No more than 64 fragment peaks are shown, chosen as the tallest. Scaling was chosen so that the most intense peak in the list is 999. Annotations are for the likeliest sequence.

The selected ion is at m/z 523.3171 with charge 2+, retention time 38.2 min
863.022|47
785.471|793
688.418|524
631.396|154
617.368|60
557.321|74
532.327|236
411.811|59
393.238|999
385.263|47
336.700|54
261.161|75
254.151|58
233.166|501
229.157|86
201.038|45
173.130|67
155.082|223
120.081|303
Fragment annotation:
mz,ion
229.157,y2 +PL
532.327,y4 +FR
631.396,y5 +V
688.418,y6 +G
785.471,y7 +P
393.238,y7++
261.161,b2 +IF
233.166,a2
155.082,PG internal
254.151,PGV internal
557.321,PGVFR internal
120.081,F immonium
Match: IFPGVFRPL
Certainty: 0.99
Elemental formula: C53H80N12O10; Calculated monoisotopic mass: 1044.6120 Da; Precursor mass error: +7.3 ppm; Matched intensity: 91%; Backbone bonds with an ion: 5 of 8; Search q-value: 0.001; Residues whose order the peaks leave open: I1-F2, F6-R7, P8-L9

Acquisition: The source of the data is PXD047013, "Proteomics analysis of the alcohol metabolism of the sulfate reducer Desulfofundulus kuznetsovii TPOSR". Origin (species): Desulfofundulus sp. TPOSR. Sample conditions: strain: TPOSR (DSM 110707); genome: GCF_011393055.1; material: cells; treatment: lactate (20 mM) as electron donor; time: mid-exponential phase. Digestion: trypsin. Acquisition: HCD on Orbitrap Exploris 480.